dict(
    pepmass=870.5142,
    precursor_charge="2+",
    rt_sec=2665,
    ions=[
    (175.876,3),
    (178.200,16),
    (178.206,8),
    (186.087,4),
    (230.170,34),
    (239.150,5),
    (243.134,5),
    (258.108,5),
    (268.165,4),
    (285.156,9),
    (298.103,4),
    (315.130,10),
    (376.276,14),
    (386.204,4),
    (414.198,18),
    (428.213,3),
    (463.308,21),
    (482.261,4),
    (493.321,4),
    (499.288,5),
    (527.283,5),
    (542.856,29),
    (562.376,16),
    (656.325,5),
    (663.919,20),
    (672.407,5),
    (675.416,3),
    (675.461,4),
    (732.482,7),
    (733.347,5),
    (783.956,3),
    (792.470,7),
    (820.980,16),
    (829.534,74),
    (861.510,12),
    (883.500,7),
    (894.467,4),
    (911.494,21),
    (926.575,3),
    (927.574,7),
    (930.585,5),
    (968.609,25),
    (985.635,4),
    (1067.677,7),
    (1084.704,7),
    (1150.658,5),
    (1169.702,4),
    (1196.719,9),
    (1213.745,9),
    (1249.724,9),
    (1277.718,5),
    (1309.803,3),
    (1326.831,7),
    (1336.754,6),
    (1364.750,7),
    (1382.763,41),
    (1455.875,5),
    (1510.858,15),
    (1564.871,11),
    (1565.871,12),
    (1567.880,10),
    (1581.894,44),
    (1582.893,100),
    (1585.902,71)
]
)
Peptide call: VGQEIEVRPGIVSK(+229.16)
Match probability: 0.99
Elemental formula: C74[13C]4H135N20[15N]O23; Share of listed intensity explained: 55%; Bond coverage: 13 of 13; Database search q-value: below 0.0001; Observed mass: 1739.014 Da; Stretches of unproven order: none
Fragment assignments: 829.53 is y6 | 230.17 is intact tag | 542.86 is y8^2 | 968.61 is y7-NH3 | 911.49 is b8 | 463.31 is y2 | 663.92 is y10^2 | 414.20 is b4 | 820.98 is y13^2 | 562.38 is y3 | 376.28 is y1 | 861.51 is prec-H2O^2 | 315.13 is int GQE | 1196.72 is y9-NH3 | 285.16 is b3 | 1213.75 is y9 | 1249.72 is a12 | 732.48 is y5 | 883.50 is a8 | 1067.68 is y8-NH3 | 1326.83 is y10 | 1084.70 is y8 | 1364.75 is b13 | 792.47 is y12^2 | 1336.75 is a13 | 656.33 is b6 | 258.11 is int QE | 527.28 is b5 | 1455.88 is y11 | 499.29 is a5 | 243.13 is int EI | 1277.72 is b12 | 268.17 is int PGI | 894.47 is b8-NH3 | 675.46 is y4 | 985.64 is y7 | 493.32 is y7^2 | 186.09 is int GQ | 386.20 is a4 | 1309.80 is y10-NH3 | 783.96 is y12-NH3^2 | 428.21 is int GQEI

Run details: The sample derives from Mus musculus. Study of how liver-specific loss of the biotin ligase Hlcs, which removes all biotin-dependent carboxylation, changes the liver proteome. Livers of 24 h fasted Hlcs floxed mice injected with eGFP (control) or iCre virus were pooled in one TMT 10-plex set and fractionated into 24 fractions. Sample details: run type: fraction series; material: liver; genotype: Hlcs floxed; time: 24 h fasted; tmt mix: eGFP-injected control and iCre-injected Hlcs liver knockout; fraction: 16. Digestion enzyme: trypsin. The fragmentation method was HCD, and the measurements were made on Orbitrap Fusion Lumos.